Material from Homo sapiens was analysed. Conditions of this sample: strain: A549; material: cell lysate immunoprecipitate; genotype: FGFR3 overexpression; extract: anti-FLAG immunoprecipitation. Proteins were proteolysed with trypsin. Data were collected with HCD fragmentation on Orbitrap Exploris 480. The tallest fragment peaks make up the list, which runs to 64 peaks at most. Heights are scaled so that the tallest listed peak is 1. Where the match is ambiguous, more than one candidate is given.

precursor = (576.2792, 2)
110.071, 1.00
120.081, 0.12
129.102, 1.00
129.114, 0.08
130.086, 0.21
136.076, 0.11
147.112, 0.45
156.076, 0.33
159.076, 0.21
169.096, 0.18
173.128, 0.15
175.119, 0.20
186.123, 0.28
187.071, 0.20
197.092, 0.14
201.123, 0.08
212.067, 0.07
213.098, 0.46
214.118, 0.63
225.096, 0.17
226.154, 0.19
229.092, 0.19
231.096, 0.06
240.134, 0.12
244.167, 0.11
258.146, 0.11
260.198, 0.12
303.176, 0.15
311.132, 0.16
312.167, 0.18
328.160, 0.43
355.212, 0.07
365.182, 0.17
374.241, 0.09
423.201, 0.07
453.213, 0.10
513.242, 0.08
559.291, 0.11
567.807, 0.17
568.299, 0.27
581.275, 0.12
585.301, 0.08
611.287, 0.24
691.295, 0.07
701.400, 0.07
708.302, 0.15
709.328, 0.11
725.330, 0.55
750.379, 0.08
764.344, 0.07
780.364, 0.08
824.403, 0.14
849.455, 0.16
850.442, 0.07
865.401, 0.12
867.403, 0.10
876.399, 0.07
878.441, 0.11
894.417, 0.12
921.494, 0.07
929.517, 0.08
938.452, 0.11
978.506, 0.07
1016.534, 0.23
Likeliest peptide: VNNVNGNQVGH
Est. probability: 99%
Mass error: -3.5 ppm | Share of listed intensity explained: 41% | Bonds covered: 7 of 10 | Peptide ends: one end was not made by the enzyme | Order taken from the database: V1-N2, G6-Q8
Fragment annotation:
m/z 110.071: Imm-H
m/z 156.076: y1
m/z 186.123: a2
m/z 197.092: b2-17
m/z 213.098: y2
m/z 214.118: b2
m/z 229.092: internal NN
m/z 311.132: b3-17
m/z 312.167: y3
m/z 328.160: b3
m/z 423.201: y4-17
m/z 611.287: y6
m/z 708.302: y7-17
m/z 725.330: y7
m/z 824.403: y8